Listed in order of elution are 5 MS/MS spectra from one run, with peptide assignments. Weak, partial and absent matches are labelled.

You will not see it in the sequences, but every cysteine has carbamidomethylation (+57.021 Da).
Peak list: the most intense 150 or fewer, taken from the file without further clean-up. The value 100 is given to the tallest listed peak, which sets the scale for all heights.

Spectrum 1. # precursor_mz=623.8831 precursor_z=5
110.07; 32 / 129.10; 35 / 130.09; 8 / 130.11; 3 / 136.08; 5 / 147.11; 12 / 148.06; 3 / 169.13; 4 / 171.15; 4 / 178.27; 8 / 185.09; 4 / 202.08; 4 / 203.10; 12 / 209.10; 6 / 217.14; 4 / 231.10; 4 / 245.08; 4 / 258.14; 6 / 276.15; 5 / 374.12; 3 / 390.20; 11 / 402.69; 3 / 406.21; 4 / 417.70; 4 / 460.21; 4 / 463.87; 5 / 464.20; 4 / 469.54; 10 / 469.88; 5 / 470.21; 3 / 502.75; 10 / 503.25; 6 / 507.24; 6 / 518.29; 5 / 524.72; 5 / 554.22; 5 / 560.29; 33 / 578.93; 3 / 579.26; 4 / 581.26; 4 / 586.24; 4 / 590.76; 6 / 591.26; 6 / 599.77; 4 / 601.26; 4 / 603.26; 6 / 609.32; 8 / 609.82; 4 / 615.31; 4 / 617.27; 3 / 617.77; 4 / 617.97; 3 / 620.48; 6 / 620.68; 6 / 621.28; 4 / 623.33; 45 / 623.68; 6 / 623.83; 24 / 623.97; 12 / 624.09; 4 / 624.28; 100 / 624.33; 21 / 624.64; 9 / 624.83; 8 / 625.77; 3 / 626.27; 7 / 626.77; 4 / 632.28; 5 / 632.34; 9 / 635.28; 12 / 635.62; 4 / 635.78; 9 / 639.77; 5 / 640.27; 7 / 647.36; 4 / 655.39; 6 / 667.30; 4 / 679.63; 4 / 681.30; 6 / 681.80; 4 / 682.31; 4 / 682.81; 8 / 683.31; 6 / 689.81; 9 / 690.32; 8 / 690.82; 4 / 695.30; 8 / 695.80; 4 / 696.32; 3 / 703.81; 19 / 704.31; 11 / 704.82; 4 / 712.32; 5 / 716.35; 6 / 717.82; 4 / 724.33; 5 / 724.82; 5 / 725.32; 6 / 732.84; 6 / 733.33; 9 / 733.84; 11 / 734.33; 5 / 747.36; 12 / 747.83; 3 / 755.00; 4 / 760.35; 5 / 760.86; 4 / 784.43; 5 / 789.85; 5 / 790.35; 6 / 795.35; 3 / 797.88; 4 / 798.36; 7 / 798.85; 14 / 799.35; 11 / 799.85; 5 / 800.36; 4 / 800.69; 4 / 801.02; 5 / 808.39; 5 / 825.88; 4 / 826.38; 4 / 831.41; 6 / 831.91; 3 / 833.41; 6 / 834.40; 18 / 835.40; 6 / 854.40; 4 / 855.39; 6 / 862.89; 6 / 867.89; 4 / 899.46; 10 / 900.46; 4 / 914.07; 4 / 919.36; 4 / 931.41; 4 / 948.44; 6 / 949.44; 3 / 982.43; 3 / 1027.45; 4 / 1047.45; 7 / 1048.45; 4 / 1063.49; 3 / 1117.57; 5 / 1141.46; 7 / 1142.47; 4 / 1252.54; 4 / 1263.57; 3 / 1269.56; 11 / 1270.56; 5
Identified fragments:
| m/z | ion |
|---|---|
| 147.11 | y_1+ |
| 276.15 | y_2+ |
| 390.20 | y_3+ |
| 518.29 | y_4+ |
| 632.34 | y_5+ |
| 747.36 | y_6+ |
| 834.40 | y_7+ |
| 417.70 | y_7++ |
| 948.44 | y_8+ |
| 1263.57 | y_11+ |
| 632.28 | y_11++ |
| 682.81 | y_12++ |
| 733.33 | y_13++ |
| 798.85 | y_14++ |
| 855.39 | y_15++ |
| 755.00 | y_20+++ |
| 603.26 | b_5+ |
| 716.35 | b_6+ |
| 982.43 | b_8+ |
| 599.77 | b_10++ |
| 1269.56 | b_11+ |
| 635.28 | b_11++ |
| 703.81 | b_12++ |
| 469.54 | b_12+++ |
| 760.35 | b_13++ |
| 507.24 | b_13+++ |
| 825.88 | b_14++ |
| 1027.45 | b_18++ |
| 790.35 | b_21+++ |
| 129.10 | y_1-H2O+ |
| 130.09 | y_1-NH3+ |
| 258.14 | y_2-H2O+ |
| 615.31 | y_5-NH3+ |
| 931.41 | y_8-NH3+ |
| 724.33 | y_13-H2O++ |
| 724.82 | y_13-NH3++ |
| 789.85 | y_14-H2O++ |
| 586.24 | b_5-NH3+ |
| 590.76 | b_10-H2O++ |
| 591.26 | b_10-NH3++ |
| 1252.54 | b_11-NH3+ |
| 626.27 | b_11-H2O++ |
| 695.30 | b_12-NH3++ |
| 867.89 | b_15-NH3++ |
| 620.48 | precursor-NH3^5 |
| 185.09 | TT-H2O internal |
| 202.08 | SN internal |
| 203.10 | TT internal |
| 209.10 | AH internal |
| 231.10 | TE internal |
| 245.08 | ED internal |
| 374.12 | EDE internal |
| 110.07 | imm(H) |
| 130.11 | y_1-H2O+ M+1 |
| 469.88 | b_12+++ M+1 |
| 470.21 | b_12+++ M+2 |
| 620.68 | precursor-NH3^5 M+1 |
| 626.77 | b_11-H2O++ M+1 |
| 635.78 | b_11++ M+1 |
| 683.31 | y_12++ M+1 |
| 695.80 | b_12-NH3++ M+1 |
| 704.31 | b_12++ M+1 |
| 704.82 | b_12++ M+2 |
| 725.32 | y_13-NH3++ M+1 |
| 733.84 | y_13++ M+1 |
| 734.33 | y_13++ M+2 |
| 760.86 | b_13++ M+1 |
| 799.35 | y_14++ M+1 |
| 799.85 | y_14++ M+2 |
| 800.36 | y_14++ M+3 |
| 826.38 | b_14++ M+1 |
| 835.40 | y_7+ M+1 |
| 949.44 | y_8+ M+1 |
| 1270.56 | b_11+ M+1 |
Call: KTEDEIHEDTAHLMTTSNNNSN(+0.98)NKNEK (0.90)
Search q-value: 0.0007
Species: Saccharomyces cerevisiae

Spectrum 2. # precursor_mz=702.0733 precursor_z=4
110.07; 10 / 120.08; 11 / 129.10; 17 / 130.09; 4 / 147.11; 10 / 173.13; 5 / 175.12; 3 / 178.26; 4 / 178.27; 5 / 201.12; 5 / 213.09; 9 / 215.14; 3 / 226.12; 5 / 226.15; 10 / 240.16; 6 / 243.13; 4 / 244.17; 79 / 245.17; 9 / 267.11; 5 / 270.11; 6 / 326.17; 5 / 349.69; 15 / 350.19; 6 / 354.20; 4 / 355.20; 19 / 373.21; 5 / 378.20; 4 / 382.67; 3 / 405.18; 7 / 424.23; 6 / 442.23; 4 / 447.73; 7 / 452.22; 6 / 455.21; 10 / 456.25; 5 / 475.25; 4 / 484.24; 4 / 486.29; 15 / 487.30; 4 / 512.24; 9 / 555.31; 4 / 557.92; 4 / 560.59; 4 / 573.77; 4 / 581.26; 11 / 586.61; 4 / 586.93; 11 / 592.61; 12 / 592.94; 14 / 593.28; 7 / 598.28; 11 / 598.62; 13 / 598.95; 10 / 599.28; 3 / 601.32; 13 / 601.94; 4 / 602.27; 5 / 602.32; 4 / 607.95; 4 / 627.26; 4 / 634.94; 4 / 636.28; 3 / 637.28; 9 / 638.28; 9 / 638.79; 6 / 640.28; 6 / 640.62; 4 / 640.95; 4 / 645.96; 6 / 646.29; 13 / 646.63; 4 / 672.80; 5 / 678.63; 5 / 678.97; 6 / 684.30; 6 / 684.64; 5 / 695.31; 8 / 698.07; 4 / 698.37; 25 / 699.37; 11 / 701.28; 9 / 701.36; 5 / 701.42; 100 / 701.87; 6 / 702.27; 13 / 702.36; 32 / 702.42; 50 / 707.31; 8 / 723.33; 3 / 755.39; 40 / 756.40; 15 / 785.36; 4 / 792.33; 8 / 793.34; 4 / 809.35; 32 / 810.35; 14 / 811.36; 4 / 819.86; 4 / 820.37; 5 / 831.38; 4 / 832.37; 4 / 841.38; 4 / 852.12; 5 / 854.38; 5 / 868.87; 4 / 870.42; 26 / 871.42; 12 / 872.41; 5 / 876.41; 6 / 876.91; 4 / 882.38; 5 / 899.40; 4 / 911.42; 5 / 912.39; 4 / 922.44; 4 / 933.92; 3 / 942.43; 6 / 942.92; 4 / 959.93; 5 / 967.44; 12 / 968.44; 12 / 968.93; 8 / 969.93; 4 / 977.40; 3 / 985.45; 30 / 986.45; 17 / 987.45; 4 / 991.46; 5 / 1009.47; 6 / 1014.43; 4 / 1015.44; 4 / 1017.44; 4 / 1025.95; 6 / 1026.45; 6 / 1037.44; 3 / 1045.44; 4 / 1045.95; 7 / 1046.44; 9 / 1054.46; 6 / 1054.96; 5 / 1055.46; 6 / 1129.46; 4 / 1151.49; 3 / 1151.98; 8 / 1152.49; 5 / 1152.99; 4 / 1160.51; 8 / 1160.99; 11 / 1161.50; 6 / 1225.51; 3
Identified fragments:
| m/z | ion |
|---|---|
| 147.11 | y_1+ |
| 244.17 | y_2+ |
| 373.21 | y_3+ |
| 486.29 | y_4+ |
| 601.32 | y_5+ |
| 698.37 | y_6+ |
| 349.69 | y_6++ |
| 755.39 | y_7+ |
| 378.20 | y_7++ |
| 870.42 | y_8+ |
| 985.45 | y_9+ |
| 942.43 | y_17++ |
| 785.36 | y_21+++ |
| 201.12 | b_2+ |
| 452.22 | b_4+ |
| 581.26 | b_5+ |
| 695.31 | b_6+ |
| 809.35 | b_7+ |
| 405.18 | b_7++ |
| 922.44 | b_8+ |
| 1009.47 | b_9+ |
| 573.77 | b_10++ |
| 672.80 | b_12++ |
| 968.44 | b_17++ |
| 645.96 | b_17+++ |
| 1025.95 | b_18++ |
| 684.30 | b_18+++ |
| 1054.46 | b_19++ |
| 1160.51 | b_21++ |
| 129.10 | y_1-H2O+ |
| 130.09 | y_1-NH3+ |
| 226.15 | y_2-H2O+ |
| 355.20 | y_3-H2O+ |
| 967.44 | y_9-H2O+ |
| 792.33 | b_7-NH3+ |
| 991.46 | b_9-H2O+ |
| 707.31 | b_13-H2O++ |
| 959.93 | b_17-NH3++ |
| 1017.44 | b_18-NH3++ |
| 1045.44 | b_19-H2O++ |
| 1045.95 | b_19-NH3++ |
| 1151.49 | b_21-H2O++ |
| 1151.98 | b_21-NH3++ |
| 173.13 | a_2+ |
| 424.23 | a_4+ |
| 213.09 | PD internal |
| 215.14 | LE-CO internal |
| 243.13 | LE internal |
| 267.11 | HE internal |
| 270.11 | DGP internal |
| 326.17 | PDL internal |
| 455.21 | PDLE internal |
| 110.07 | imm(H) |
| 120.08 | imm(F) |
| 245.17 | y_2+ M+1 |
| 350.19 | y_6++ M+1 |
| 487.30 | y_4+ M+1 |
| 602.32 | y_5+ M+1 |
| 646.29 | b_17+++ M+1 |
| 646.63 | b_17+++ M+2 |
| 684.64 | b_18+++ M+1 |
| 699.37 | y_6+ M+1 |
| 756.40 | y_7+ M+1 |
| 810.35 | b_7+ M+1 |
| 811.36 | b_7+ M+2 |
| 871.42 | y_8+ M+1 |
| 942.92 | y_17++ M+1 |
| 968.93 | b_17++ M+1 |
| 986.45 | y_9+ M+1 |
| 987.45 | y_9+ M+2 |
| 1026.45 | b_18++ M+1 |
| 1046.44 | b_19-NH3++ M+1 |
| 1054.96 | b_19++ M+1 |
| 1055.46 | b_19++ M+2 |
| 1152.49 | b_21-NH3++ M+1 |
| 1152.99 | b_21-NH3++ M+2 |
Call: LSNHENNLSHES(-18.01)SFNKDDGPDLEPK (0.45); or LSNHENNLSHE(-18.01)SSFNKDDGPDLEPK (0.35); or LSNHENNLSHESS(-18.01)FNKDDGPDLEPK (0.10)
Species: Saccharomyces cerevisiae

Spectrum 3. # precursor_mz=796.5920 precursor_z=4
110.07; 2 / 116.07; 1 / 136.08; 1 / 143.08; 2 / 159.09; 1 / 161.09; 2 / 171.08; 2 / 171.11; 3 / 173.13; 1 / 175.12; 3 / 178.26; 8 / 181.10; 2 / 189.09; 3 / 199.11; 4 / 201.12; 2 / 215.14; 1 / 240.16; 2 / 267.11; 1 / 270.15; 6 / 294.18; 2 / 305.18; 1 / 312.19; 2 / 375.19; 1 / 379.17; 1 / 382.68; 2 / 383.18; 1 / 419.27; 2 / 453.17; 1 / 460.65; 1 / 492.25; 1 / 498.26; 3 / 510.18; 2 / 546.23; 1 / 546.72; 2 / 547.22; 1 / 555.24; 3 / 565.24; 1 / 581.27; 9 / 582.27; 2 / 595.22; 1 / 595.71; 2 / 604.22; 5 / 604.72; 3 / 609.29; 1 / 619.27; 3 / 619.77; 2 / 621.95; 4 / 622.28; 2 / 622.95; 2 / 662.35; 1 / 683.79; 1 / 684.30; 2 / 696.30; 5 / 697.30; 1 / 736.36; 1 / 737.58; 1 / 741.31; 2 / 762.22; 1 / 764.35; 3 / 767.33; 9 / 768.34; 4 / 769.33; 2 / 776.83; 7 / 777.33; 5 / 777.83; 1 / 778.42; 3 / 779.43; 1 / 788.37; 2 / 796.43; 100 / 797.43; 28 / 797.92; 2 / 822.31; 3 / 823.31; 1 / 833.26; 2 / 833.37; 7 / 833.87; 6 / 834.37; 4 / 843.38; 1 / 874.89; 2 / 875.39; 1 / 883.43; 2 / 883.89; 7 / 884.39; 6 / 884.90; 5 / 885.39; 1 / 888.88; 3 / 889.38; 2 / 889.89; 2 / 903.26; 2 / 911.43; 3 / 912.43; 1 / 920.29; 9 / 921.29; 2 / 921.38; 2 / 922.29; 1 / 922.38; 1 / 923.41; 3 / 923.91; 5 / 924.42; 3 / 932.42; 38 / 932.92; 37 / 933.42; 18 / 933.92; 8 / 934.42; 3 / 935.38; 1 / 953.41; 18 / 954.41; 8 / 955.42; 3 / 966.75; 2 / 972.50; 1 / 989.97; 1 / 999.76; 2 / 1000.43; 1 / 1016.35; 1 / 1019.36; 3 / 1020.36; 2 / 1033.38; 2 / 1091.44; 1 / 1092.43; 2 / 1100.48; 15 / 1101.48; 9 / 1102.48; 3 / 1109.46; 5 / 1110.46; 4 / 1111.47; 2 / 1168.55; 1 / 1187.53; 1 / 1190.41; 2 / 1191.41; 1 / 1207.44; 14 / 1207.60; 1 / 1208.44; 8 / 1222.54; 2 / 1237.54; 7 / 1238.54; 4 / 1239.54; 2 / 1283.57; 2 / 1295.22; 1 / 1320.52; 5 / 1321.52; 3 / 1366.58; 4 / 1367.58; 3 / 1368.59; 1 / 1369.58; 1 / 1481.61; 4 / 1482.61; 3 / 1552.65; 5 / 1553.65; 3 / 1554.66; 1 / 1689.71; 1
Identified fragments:
| m/z | ion |
|---|---|
| 175.12 | y_1+ |
| 581.27 | y_4+ |
| 696.30 | y_5+ |
| 767.33 | y_6+ |
| 953.41 | y_7+ |
| 1100.48 | y_8+ |
| 1237.54 | y_9+ |
| 619.27 | y_9++ |
| 1366.58 | y_10+ |
| 683.79 | y_10++ |
| 1481.61 | y_11+ |
| 741.31 | y_11++ |
| 1552.65 | y_12+ |
| 776.83 | y_12++ |
| 833.37 | y_13++ |
| 883.89 | y_14++ |
| 932.42 | y_15++ |
| 621.95 | y_15+++ |
| 189.09 | b_2+ |
| 375.19 | b_4+ |
| 1207.44 | b_11+ |
| 604.22 | b_11++ |
| 1320.52 | b_12+ |
| 874.89 | y_14-H2O++ |
| 923.41 | y_15-H2O++ |
| 923.91 | y_15-NH3++ |
| 171.08 | b_2-H2O+ |
| 270.15 | b_3-H2O+ |
| 1109.46 | b_11-H3PO4+ |
| 1190.41 | b_11-NH3+ |
| 555.24 | b_11-H3PO4++ |
| 595.22 | b_11-H2O++ |
| 595.71 | b_11-NH3++ |
| 1222.54 | b_12-H3PO4+ |
| 161.09 | a_2+ |
| 171.11 | PT-CO internal |
| 173.13 | TV-CO internal |
| 181.10 | PT-H2O internal |
| 199.11 | PT internal |
| 201.12 | TV internal |
| 215.14 | TI internal |
| 267.11 | EH internal |
| 294.18 | IPT-H2O internal |
| 312.19 | IPT internal |
| 453.17 | ADEH internal |
| 498.26 | PTIAD internal |
| 110.07 | imm(H) |
| 136.08 | imm(Y) |
| 159.09 | imm(W) |
| 582.27 | y_4+ M+1 |
| 604.72 | b_11++ M+1 |
| 619.77 | y_9++ M+1 |
| 622.28 | y_15+++ M+1 |
| 684.30 | y_10++ M+1 |
| 697.30 | y_5+ M+1 |
| 768.34 | y_6+ M+1 |
| 769.33 | y_6+ M+2 |
| 777.33 | y_12++ M+1 |
| 777.83 | y_12++ M+2 |
| 833.87 | y_13++ M+1 |
| 834.37 | y_13++ M+2 |
| 875.39 | y_14-H2O++ M+1 |
| 884.39 | y_14++ M+1 |
| 884.90 | y_14++ M+2 |
| 885.39 | y_14++ M+3 |
| 924.42 | y_15-NH3++ M+1 |
| 932.92 | y_15++ M+1 |
| 933.42 | y_15++ M+2 |
| 933.92 | y_15++ M+3 |
| 954.41 | y_7+ M+1 |
| 955.42 | y_7+ M+2 |
| 1101.48 | y_8+ M+1 |
| 1102.48 | y_8+ M+2 |
| 1110.46 | b_11-H3PO4+ M+1 |
| 1111.47 | b_11-H3PO4+ M+2 |
| 1191.41 | b_11-NH3+ M+1 |
| 1208.44 | b_11+ M+1 |
| 1238.54 | y_9+ M+1 |
| 1239.54 | y_9+ M+2 |
| 1321.52 | b_12+ M+1 |
| 1367.58 | y_10+ M+1 |
| 1482.61 | y_11+ M+1 |
| 1553.65 | y_12+ M+1 |
| 1554.66 | y_12+ M+2 |
Call: STVSANHS(+79.97)NNDIPTIADEHFWADNYER (0.80); or STVS(+79.97)ANHSNNDIPTIADEHFWADNYER (0.10)
Species: Saccharomyces cerevisiae

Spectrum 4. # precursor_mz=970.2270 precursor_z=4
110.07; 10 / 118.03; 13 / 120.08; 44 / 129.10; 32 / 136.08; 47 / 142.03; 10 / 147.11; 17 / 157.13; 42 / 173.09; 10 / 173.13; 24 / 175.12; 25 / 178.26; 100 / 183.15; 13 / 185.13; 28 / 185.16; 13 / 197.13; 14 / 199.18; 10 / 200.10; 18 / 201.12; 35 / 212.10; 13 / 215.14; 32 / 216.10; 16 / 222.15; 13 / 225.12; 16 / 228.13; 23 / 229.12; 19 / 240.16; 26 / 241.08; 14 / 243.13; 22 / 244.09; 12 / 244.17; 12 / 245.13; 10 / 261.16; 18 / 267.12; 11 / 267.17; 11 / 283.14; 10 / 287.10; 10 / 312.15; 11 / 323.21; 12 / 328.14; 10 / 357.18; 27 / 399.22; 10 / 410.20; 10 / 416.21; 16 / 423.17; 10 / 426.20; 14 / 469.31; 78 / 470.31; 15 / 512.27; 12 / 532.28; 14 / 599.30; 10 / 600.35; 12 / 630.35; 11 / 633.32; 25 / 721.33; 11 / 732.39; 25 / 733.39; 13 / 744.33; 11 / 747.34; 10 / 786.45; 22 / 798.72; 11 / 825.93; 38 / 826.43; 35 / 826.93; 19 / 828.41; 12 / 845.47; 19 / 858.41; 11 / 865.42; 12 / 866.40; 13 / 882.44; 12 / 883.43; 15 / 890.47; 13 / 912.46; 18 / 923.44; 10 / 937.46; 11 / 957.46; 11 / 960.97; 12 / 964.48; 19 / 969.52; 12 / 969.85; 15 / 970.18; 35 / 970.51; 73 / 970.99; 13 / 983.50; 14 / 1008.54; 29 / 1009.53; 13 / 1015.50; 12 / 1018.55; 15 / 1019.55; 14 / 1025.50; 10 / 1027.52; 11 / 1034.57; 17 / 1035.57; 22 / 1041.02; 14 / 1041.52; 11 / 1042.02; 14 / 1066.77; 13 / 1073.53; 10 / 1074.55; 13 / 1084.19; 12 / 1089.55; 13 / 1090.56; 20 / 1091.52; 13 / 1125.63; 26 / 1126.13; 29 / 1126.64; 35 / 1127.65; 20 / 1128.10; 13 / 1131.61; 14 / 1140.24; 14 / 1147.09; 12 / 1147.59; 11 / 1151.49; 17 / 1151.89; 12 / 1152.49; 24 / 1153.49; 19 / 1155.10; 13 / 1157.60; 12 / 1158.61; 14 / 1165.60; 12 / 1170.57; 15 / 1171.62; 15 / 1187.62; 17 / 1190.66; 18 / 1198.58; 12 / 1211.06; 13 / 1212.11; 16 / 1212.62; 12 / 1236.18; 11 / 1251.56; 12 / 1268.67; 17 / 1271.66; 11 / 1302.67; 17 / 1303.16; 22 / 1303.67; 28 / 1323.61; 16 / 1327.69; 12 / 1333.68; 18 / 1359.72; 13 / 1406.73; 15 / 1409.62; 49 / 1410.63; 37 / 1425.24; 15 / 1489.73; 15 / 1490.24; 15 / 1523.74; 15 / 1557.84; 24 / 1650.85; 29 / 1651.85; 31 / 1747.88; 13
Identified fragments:
| m/z | ion |
|---|---|
| 147.11 | y_1+ |
| 469.31 | y_4+ |
| 600.35 | y_5+ |
| 786.45 | y_7+ |
| 1034.57 | y_9+ |
| 1190.66 | y_11+ |
| 1406.73 | y_13+ |
| 1650.85 | y_15+ |
| 825.93 | y_15++ |
| 983.50 | y_18++ |
| 1041.02 | y_19++ |
| 1090.56 | y_20++ |
| 1147.09 | y_21++ |
| 912.46 | y_25+++ |
| 937.46 | y_34++++ |
| 423.17 | b_3+ |
| 129.10 | y_1-H2O+ |
| 1302.67 | y_12-NH3+ |
| 1747.88 | y_16-H2O+ |
| 267.12 | a_2+ |
| 323.21 | PPK internal |
| 120.08 | imm(F) |
| 136.08 | imm(Y) |
| 470.31 | y_4+ M+1 |
| 826.43 | y_15++ M+1 |
| 826.93 | y_15++ M+2 |
| 1041.52 | y_19++ M+1 |
| 1042.02 | y_19++ M+2 |
| 1147.59 | y_21++ M+1 |
| 1651.85 | y_15+ M+1 |
Call: MYQMITM(+15.99)GGNAELELVDSLDPFSEGVTFSVMPPKK (0.45); or MYQM(+15.99)ITMGGNAELELVDSLDPFSEGVTFSVMPPKK (0.40); or M(+15.99)YQMITMGGNAELELVDSLDPFSEGVTFSVMPPKK (0.05)
Species: Saccharomyces cerevisiae

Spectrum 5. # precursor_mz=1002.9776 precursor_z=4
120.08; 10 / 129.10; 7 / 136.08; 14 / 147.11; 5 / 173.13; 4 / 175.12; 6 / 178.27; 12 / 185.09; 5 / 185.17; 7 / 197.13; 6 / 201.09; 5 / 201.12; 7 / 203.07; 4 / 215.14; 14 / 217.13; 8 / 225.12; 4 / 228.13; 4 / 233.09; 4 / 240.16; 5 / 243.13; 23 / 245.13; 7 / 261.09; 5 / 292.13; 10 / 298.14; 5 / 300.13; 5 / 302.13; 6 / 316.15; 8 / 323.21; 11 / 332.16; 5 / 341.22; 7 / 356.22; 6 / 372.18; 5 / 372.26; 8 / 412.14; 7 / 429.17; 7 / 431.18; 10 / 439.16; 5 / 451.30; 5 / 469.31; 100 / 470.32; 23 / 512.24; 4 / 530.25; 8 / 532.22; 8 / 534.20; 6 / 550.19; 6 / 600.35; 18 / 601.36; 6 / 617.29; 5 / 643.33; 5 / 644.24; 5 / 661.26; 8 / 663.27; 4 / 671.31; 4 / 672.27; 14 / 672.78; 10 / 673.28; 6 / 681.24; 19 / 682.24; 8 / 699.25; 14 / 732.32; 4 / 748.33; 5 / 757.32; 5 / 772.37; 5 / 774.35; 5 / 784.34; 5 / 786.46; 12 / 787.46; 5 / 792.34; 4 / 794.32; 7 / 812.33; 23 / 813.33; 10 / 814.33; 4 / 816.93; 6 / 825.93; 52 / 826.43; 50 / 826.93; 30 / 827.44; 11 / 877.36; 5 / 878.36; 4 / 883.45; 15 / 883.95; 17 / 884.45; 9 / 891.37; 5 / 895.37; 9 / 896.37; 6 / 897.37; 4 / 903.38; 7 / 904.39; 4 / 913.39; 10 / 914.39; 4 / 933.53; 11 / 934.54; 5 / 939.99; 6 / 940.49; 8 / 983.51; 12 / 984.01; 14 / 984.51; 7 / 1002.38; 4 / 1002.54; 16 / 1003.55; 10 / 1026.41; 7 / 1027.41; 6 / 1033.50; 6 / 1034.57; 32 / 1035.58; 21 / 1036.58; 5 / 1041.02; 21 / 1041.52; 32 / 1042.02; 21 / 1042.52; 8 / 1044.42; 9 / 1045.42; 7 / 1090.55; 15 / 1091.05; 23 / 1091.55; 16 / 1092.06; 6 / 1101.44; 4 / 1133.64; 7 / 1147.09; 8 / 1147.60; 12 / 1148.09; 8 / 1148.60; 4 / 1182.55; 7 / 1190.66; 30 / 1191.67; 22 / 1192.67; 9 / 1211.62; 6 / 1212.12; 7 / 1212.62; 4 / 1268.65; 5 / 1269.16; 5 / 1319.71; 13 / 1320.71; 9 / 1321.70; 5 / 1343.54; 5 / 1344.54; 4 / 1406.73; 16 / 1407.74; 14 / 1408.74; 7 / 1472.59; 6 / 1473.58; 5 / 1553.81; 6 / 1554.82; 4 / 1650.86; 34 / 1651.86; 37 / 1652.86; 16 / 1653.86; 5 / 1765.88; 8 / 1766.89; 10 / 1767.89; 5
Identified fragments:
| m/z | ion |
|---|---|
| 147.11 | y_1+ |
| 372.26 | y_3+ |
| 469.31 | y_4+ |
| 600.35 | y_5+ |
| 786.46 | y_7+ |
| 933.53 | y_8+ |
| 1034.57 | y_9+ |
| 1133.64 | y_10+ |
| 1190.66 | y_11+ |
| 1319.71 | y_12+ |
| 1406.73 | y_13+ |
| 1553.81 | y_14+ |
| 1650.86 | y_15+ |
| 825.93 | y_15++ |
| 1765.88 | y_16+ |
| 883.45 | y_16++ |
| 939.99 | y_17++ |
| 983.51 | y_18++ |
| 1041.02 | y_19++ |
| 1090.55 | y_20++ |
| 1147.09 | y_21++ |
| 1211.62 | y_22++ |
| 261.09 | b_2+ |
| 699.25 | b_5+ |
| 812.33 | b_6+ |
| 1044.42 | b_8+ |
| 1101.44 | b_9+ |
| 1343.54 | b_12+ |
| 1472.59 | b_13+ |
| 129.10 | y_1-H2O+ |
| 451.30 | y_4-H2O+ |
| 816.93 | y_15-H2O++ |
| 534.20 | b_4-H2O+ |
| 681.24 | b_5-H2O+ |
| 748.33 | b_6-CH4SO+ |
| 794.32 | b_6-H2O+ |
| 895.37 | b_7-H2O+ |
| 1026.41 | b_8-H2O+ |
| 233.09 | a_2+ |
| 784.34 | a_6+ |
| 173.13 | SL-CO internal |
| 197.13 | IT-H2O internal |
| 201.09 | AE internal |
| 201.12 | SL internal |
| 203.07 | DS internal |
| 215.14 | IT internal |
| 217.13 | PF-CO internal |
| 225.12 | EL-H2O internal |
| 243.13 | EL internal |
| 245.13 | PF internal |
| 292.13 | YQ internal |
| 298.14 | DSL-H2O internal |
| 300.13 | GGNA internal |
| 302.13 | VDS internal |
| 316.15 | DSL internal |
| 323.21 | PPK internal |
| 332.16 | PFS internal |
| 356.22 | LEL internal |
| 372.18 | ELE internal |
| 431.18 | DSLD internal |
| 439.16 | YQM(+15.99) internal |
| 617.29 | PFSEGV internal |
| 120.08 | imm(F) |
| 136.08 | imm(Y) |
| 470.32 | y_4+ M+1 |
| 601.36 | y_5+ M+1 |
| 682.24 | b_5-H2O+ M+1 |
| 787.46 | y_7+ M+1 |
| 813.33 | b_6+ M+1 |
| 814.33 | b_6+ M+2 |
| 826.43 | y_15++ M+1 |
| 826.93 | y_15++ M+2 |
| 827.44 | y_15++ M+3 |
| 883.95 | y_16++ M+1 |
| 884.45 | y_16++ M+2 |
| 896.37 | b_7-H2O+ M+1 |
| 897.37 | b_7-H2O+ M+2 |
| 934.54 | y_8+ M+1 |
| 940.49 | y_17++ M+1 |
| 984.01 | y_18++ M+1 |
| 984.51 | y_18++ M+2 |
| 1027.41 | b_8-H2O+ M+1 |
| 1035.58 | y_9+ M+1 |
| 1036.58 | y_9+ M+2 |
| 1041.52 | y_19++ M+1 |
| 1042.02 | y_19++ M+2 |
| 1042.52 | y_19++ M+3 |
| 1045.42 | b_8+ M+1 |
| 1091.05 | y_20++ M+1 |
| 1091.55 | y_20++ M+2 |
| 1092.06 | y_20++ M+3 |
| 1147.60 | y_21++ M+1 |
| 1148.09 | y_21++ M+2 |
| 1148.60 | y_21++ M+3 |
| 1191.67 | y_11+ M+1 |
| 1192.67 | y_11+ M+2 |
| 1212.12 | y_22++ M+1 |
| 1212.62 | y_22++ M+2 |
| 1320.71 | y_12+ M+1 |
| 1321.70 | y_12+ M+2 |
| 1344.54 | b_12+ M+1 |
| 1407.74 | y_13+ M+1 |
| 1408.74 | y_13+ M+2 |
| 1554.82 | y_14+ M+1 |
| 1651.86 | y_15+ M+1 |
| 1652.86 | y_15+ M+2 |
| 1653.86 | y_15+ M+3 |
| 1766.89 | y_16+ M+1 |
| 1767.89 | y_16+ M+2 |
Call: EMYQM(+15.99)ITMGGNAELELVDSLDPFSEGVTFSVMPPKK at M+2 (0.95)
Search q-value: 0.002
Species: Saccharomyces cerevisiae

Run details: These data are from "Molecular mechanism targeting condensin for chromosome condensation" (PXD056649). The sample derives from Saccharomyces cerevisiae. Crosslinking mass spectrometry of recombinant budding yeast proteins to map how the shugoshin Sgo1 binds the condensin subunit Ycg1. Full-length Sgo1 with the condensin holo-complex, and an Sgo1 fragment (350-590) with a Ycg1-Brn1 subcomplex, were crosslinked with BS3 or EDC and the crosslinked bands were digested and analysed. Recorded for this sample: material: recombinant full-length Sgo1 with condensin holo-complex; treatment: BS3 crosslinking; extract: gel band, GluC then trypsin digest. Proteins were digested with trypsin. The spectra were recorded on Orbitrap Fusion Lumos.